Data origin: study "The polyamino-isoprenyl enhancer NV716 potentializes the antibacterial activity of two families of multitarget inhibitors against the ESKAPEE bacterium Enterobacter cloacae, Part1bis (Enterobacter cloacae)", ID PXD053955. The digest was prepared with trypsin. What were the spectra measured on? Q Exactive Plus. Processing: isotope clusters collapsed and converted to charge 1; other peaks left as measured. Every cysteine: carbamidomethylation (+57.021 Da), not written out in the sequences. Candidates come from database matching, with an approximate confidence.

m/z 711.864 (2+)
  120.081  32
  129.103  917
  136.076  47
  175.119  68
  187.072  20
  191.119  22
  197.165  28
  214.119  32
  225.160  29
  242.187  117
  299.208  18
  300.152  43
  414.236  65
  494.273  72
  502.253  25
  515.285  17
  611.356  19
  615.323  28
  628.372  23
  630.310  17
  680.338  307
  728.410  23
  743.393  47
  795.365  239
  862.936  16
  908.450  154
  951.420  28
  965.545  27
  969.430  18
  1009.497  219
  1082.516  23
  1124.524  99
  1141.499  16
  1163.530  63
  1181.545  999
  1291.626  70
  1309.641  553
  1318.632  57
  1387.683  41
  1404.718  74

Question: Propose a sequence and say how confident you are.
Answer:
#1 LKGDTLDGETAFR (99%)

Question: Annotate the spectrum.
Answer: [(120.081, "imm F"), (175.119, "y1"), (187.072, "int(GE)"), (225.160, "b2-NH3"), (242.187, "b2"), (299.208, "b3"), (414.236, "b4"), (494.273, "y4"), (515.285, "b5"), (628.372, "b6"), (680.338, "y6"), (743.393, "b7"), (795.365, "y7"), (908.450, "y8"), (1009.497, "y9"), (1124.524, "y10"), (1163.530, "y11-H2O"), (1181.545, "y11"), (1291.626, "y12-H2O"), (1309.641, "y12")]

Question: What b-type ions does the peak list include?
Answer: b2, b3, b4, b5, b6 and b7.